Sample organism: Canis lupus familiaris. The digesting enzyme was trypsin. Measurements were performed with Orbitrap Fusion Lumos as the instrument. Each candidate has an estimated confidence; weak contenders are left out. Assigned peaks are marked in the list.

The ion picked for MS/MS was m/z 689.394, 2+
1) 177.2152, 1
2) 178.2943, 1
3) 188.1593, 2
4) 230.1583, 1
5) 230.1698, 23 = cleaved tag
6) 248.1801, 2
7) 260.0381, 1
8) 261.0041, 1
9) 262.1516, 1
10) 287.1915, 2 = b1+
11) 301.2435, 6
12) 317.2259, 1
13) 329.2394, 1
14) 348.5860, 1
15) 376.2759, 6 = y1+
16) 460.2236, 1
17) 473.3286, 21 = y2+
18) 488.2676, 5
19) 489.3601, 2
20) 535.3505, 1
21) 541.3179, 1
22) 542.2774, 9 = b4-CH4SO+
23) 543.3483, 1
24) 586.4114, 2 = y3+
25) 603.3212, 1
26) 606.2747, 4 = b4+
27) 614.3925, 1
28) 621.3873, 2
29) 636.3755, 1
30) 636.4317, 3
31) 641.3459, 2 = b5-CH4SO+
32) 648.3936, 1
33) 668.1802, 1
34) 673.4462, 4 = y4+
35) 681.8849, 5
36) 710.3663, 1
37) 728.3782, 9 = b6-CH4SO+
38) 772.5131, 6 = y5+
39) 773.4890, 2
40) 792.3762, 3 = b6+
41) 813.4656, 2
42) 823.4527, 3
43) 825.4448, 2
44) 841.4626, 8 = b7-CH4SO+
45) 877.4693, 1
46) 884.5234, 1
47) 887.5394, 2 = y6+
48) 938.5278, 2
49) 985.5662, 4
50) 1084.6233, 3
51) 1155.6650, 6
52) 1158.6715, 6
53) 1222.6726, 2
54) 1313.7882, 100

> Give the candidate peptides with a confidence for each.
(tmt)-GGM(ox)DVSLPK(tmt)
Confidence in the match: high

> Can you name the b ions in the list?
b1, b4 and b6.

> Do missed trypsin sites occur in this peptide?
The peptide contains none.